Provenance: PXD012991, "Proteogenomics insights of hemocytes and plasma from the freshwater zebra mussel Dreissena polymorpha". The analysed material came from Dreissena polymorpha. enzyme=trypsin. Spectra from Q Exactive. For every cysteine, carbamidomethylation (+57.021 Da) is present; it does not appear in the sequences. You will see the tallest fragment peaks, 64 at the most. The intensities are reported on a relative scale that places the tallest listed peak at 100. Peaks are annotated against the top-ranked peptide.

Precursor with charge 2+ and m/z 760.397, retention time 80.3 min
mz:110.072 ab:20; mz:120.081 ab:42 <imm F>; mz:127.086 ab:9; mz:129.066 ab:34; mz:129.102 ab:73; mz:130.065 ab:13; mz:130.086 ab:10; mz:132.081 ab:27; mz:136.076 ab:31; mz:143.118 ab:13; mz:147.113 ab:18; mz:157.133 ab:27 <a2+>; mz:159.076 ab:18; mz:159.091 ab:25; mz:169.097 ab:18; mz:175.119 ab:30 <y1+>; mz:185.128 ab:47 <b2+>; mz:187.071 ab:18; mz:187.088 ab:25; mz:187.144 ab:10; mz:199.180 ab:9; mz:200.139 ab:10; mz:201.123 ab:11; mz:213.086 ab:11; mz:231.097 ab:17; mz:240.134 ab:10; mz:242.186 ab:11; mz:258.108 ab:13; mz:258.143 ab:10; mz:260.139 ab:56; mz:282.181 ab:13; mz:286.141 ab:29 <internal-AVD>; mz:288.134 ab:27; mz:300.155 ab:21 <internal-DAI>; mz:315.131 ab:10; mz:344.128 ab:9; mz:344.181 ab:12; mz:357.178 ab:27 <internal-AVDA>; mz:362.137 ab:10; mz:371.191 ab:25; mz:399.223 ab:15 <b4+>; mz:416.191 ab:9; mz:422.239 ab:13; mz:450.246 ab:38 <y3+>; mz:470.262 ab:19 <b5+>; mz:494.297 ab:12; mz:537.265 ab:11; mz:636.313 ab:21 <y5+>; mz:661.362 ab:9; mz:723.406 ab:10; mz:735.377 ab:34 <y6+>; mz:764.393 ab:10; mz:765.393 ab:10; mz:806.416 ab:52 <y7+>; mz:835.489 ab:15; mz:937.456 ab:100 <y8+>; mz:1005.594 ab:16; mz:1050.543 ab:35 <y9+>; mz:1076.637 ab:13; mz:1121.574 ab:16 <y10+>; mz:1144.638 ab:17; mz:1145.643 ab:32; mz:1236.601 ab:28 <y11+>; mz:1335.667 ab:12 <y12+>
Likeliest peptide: IAVDAIMAVADFQR
Estimated probability: 99%
Modifications: none | Chemical formula: C67H110N18O20S | Monoisotopic mass: 1518.7864 Da | Bonds covered: 10 of 13 | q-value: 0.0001 | Order not fixed by the main ion series: I1-A2, A10-D11, F12-Q13